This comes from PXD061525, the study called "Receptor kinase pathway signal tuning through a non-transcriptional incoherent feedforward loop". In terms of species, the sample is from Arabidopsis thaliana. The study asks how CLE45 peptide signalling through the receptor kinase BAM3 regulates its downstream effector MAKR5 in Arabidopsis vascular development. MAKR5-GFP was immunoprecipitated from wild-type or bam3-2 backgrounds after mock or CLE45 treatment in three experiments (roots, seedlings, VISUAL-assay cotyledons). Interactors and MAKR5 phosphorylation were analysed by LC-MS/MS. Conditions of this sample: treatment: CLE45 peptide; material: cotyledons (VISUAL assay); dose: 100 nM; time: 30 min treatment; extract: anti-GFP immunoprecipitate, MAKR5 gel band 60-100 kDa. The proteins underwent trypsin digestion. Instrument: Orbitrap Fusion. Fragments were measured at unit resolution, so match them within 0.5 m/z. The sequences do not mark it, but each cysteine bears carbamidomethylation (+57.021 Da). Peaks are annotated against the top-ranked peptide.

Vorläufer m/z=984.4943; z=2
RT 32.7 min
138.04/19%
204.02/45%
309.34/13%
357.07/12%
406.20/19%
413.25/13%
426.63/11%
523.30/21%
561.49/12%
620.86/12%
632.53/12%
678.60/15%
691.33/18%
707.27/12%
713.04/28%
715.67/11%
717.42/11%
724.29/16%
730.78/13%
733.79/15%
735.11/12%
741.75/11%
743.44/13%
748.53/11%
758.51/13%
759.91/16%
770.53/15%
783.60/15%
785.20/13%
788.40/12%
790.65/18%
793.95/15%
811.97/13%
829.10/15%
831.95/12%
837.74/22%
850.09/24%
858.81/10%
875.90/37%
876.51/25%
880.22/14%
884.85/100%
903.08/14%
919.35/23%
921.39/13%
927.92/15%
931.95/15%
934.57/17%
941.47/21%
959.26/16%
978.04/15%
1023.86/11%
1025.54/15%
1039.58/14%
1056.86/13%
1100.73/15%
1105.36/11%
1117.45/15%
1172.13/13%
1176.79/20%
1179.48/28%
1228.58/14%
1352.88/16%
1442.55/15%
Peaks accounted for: 204.02 (y_2), 406.20 (y_4), 691.33 (y_6), 875.90 (y_17-H2O^2), 884.85 (y_17^2), 927.92 (y_18^2), 941.47 (y_8), 1228.58 (y_11)
Match: LSPGATNVETGHIVWSDGK
Probability correct: 90%
Modifications: none
Theoretical neutral mass: 1966.9749 Da
Bonds covered: 7 of 18
Order not fixed by the main ion series: P3-V8, E9-G11, H12-I13, V14-W15, S16-D17, G18-K19